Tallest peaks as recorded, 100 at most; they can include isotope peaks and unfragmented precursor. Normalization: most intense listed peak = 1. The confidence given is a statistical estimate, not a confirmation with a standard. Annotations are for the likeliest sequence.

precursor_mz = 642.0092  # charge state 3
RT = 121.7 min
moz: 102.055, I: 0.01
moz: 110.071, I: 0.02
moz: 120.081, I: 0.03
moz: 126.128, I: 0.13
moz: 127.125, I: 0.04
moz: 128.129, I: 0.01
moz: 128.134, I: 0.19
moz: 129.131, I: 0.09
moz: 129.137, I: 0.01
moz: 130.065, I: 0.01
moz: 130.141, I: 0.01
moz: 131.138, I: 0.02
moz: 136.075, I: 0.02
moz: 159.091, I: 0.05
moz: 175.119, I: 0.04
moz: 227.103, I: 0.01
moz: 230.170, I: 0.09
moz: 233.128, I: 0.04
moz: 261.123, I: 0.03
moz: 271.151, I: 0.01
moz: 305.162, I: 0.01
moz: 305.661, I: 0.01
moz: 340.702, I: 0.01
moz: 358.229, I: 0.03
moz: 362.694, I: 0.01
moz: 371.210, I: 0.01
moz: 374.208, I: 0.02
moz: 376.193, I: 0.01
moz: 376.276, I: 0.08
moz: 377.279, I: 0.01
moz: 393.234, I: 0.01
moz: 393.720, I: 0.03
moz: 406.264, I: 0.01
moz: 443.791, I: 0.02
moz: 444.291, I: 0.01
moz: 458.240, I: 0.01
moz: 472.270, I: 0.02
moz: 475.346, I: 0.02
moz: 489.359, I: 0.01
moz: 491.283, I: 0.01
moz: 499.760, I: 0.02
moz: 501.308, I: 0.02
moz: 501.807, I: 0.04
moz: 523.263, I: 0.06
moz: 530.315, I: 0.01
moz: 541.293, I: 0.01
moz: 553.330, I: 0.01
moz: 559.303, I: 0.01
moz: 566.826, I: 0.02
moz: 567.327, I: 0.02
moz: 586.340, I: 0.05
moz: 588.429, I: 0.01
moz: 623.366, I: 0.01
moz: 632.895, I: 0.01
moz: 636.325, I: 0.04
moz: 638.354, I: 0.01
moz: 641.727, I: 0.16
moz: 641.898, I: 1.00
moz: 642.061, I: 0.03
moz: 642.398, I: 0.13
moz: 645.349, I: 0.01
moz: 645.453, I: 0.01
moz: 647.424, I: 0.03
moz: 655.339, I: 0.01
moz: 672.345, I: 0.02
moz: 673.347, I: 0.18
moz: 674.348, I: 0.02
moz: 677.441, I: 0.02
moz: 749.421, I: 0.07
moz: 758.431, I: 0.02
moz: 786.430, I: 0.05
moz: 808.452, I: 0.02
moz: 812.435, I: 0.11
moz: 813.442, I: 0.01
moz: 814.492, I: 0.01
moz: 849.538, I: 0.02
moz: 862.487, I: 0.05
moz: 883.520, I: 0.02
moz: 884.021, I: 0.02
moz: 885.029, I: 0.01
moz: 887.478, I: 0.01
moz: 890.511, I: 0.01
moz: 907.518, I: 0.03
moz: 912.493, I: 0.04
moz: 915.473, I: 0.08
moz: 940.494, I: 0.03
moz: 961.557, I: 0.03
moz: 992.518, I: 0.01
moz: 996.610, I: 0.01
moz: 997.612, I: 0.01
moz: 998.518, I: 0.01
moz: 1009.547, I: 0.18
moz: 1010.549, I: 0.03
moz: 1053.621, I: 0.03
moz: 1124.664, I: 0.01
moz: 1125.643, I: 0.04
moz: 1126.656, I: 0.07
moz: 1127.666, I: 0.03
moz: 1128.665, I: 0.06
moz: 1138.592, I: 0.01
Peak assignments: 175.119 [y1] | 376.193 [y3] | 523.263 [y4] | 912.493 [y7] | 1009.547 [y8] | 1138.592 [y9] | 358.229 [b1] | 472.270 [b2] | 559.303 [b3] | 673.347 [b4] | 786.430 [b5] | 915.473 [b6] | 271.151 [y2-H2O] | 992.518 [y8-NH3] | 541.293 [b3-H2O] | 655.339 [b4-H2O] | 645.349 [a4] | 758.431 [a5] | 887.478 [a6] | 374.208 [PYL internal] | 102.055 [E immonium] | 120.081 [F immonium] | 136.075 [Y immonium] | 230.170 [whole tag] | 126.128 [reporter] | 127.125 [reporter] | 128.129 [reporter] | 128.134 [reporter] | 129.131 [reporter] | 129.137 [reporter] | 130.141 [reporter] | 131.138 [reporter] | 674.348 [b4 isotope] | 1010.549 [y8 isotope]
First choice: [TMT6plex]-QNSNIEPYLIFSNR, probability 99%
Molecular formula: C83[13C]4H135N22[15N]O26 | Cleavages seen: 10 of 13 | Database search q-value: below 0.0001 | From protein: EGF-like domain-containing protein (LRP2, A0ABI8A380) | Residues: 3193-3206 | Species: Felis catus

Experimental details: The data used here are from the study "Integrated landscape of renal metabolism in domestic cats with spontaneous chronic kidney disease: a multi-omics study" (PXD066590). Material from Felis catus was analysed. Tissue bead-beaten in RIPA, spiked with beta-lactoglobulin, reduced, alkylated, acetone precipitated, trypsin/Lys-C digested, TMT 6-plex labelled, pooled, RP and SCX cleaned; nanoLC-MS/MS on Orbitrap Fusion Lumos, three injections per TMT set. Experimental condition: material: kidney medulla. Proteolysis was carried out with trypsin. The instrument in this experiment was Orbitrap Fusion Lumos.